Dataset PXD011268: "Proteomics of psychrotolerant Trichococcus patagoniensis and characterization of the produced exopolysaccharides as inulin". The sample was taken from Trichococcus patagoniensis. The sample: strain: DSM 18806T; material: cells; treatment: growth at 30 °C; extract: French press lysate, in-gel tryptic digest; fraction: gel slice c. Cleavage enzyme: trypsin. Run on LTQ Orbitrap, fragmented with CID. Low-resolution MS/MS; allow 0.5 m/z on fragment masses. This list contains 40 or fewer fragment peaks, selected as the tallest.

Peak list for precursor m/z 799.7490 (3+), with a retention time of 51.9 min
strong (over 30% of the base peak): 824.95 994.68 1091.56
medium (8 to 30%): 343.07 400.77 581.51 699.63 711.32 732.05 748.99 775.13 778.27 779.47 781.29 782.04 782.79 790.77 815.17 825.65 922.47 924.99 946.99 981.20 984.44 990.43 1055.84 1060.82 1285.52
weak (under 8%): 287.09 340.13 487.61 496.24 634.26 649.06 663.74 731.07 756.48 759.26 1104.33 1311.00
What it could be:
1. SQAMMTVVSQTEIAKDIFELR (0.99)
Explained intensity: 43%
Backbone bonds with an ion: 7 of 20
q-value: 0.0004
Taxon: Trichococcus patagoniensis
Neutral mass: 2396.225 Da
Assignments:
y8^2	496.24
y12^2	732.05
y14^2 +VS	824.95
y16^2 +TV	924.99
y17^2 +M	990.43
y19^2 +AM	1091.56
b3 +SQA	287.09
b19^2 or y18^2	1055.84